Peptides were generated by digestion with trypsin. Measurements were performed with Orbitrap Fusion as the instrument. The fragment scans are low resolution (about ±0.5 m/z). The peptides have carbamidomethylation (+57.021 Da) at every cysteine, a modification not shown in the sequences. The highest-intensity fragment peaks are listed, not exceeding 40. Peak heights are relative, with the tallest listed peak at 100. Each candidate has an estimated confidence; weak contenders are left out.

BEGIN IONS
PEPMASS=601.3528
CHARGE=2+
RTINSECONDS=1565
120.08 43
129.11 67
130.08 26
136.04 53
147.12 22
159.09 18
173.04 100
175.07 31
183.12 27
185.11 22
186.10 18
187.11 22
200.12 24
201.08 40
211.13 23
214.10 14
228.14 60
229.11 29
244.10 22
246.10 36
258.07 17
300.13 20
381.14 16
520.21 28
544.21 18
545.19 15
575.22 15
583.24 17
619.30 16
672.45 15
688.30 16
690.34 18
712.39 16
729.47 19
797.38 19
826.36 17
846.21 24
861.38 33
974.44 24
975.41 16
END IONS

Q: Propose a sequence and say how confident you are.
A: INLGNAVLM[+15.9949]LK, probability 99%

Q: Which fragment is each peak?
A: 147.12 [y(1)] | 520.21 [y(4)] | 619.30 [y(5)] | 690.34 [y(6)] | 861.38 [y(8)] | 974.44 [y(9)] | 228.14 [b(2)] | 583.24 [b(6)] | 129.11 [y(1)-H2O] | 211.13 [b(2)-NH3] | 381.14 [b(4)-NH3] | 200.12 [a(2)] | 975.41 [y(9) M+1]

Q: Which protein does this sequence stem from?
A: RNA helicase (l(2)37Cb, Q9VIZ3, Drosophila melanogaster), residues 611 to 621.